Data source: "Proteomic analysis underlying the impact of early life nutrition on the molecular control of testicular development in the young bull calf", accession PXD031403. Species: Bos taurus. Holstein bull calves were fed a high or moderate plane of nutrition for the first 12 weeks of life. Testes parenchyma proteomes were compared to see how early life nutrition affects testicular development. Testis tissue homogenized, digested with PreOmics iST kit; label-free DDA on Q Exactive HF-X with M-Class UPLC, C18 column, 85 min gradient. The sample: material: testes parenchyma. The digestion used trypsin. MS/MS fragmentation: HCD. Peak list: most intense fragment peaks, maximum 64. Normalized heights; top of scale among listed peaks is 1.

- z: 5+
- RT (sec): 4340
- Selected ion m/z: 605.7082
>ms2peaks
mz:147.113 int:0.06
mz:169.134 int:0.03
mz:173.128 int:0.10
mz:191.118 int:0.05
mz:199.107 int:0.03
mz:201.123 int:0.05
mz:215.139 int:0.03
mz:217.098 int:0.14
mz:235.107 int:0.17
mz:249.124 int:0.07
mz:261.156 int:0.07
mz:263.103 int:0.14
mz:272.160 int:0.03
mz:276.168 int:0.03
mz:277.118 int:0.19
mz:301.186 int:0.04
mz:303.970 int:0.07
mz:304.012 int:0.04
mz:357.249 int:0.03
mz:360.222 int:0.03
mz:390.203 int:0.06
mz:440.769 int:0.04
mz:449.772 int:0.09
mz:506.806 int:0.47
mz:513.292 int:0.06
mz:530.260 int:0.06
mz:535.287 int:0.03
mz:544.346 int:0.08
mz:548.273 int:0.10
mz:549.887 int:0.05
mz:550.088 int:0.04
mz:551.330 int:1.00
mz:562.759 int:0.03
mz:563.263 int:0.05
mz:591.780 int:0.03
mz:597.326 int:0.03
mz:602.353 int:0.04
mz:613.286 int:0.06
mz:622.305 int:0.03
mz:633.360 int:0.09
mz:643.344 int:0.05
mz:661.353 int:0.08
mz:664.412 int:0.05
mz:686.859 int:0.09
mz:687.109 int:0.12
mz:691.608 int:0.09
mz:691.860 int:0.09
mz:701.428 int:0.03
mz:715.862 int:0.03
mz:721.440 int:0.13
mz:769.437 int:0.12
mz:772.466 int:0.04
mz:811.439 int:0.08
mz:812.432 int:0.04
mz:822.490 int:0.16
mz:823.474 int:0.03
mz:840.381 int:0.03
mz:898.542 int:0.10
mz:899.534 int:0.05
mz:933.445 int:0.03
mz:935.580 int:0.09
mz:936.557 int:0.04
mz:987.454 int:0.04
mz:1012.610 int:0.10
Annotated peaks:
ion	m/z
y(1) +K	147.113
y(2) +N	261.156
y(3) +V	360.222
y(5) +AL	544.346
y(9)	898.542
y(9)²⁺	449.772
y(15)²⁺	769.437
y(15)³⁺	513.292
b(2) +FD	263.103
y(9)-H2O²⁺	440.769
y(16)-NH3²⁺	811.439
a(2)	235.107
Best candidate: FDPYEHEALFHTPVEGKEPGTVALVNK
Match probability: 90%
Elemental formula: C139H206N34O42 | Monoisotopic mass: 3023.5029 Da | Matched intensity: 19% | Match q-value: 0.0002 | From protein: GrpE protein homolog 1, mitochondrial (GRPEL1, Q3SZC1)